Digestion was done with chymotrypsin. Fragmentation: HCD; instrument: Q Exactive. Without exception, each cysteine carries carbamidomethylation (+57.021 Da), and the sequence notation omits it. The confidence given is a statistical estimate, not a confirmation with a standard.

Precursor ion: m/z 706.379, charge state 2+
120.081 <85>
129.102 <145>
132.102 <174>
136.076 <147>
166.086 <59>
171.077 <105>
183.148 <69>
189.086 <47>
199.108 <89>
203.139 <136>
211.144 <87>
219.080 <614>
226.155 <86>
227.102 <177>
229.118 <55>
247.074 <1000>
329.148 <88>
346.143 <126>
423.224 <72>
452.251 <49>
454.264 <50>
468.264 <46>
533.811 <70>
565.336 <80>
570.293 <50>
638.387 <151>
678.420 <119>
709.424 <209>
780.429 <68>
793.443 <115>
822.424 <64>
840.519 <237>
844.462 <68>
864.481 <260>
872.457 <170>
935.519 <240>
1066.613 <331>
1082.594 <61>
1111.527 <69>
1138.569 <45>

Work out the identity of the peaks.
132.102: y1 +L
203.139: y2 +A
840.519: y8
1066.613: y10 +PE
533.811: y10++
247.074: b2 +DM
346.143: b3 +V
219.080: a2
199.108: internal-PE-CO
226.155: internal-PK
227.102: internal-PE
229.118: internal-ID
423.224: internal-VPEP
452.251: internal-PEPK
565.336: internal-PEPKI
638.387: internal-PKIIDA
678.420: internal-PEPKII

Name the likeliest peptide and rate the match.
DMVPEPKIIDAAL
Certainty: 99%

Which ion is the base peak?
Ion b2 is the peak at m/z 247.074: the first 2 residues (DM), charge 1+.

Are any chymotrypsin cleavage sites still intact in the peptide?
There are none.

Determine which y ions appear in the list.
y1, y2, y8 and y10.

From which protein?
Cytochrome c oxidase subunit 5A, mitochondrial (COX5A, P20674), residues 81 to 93.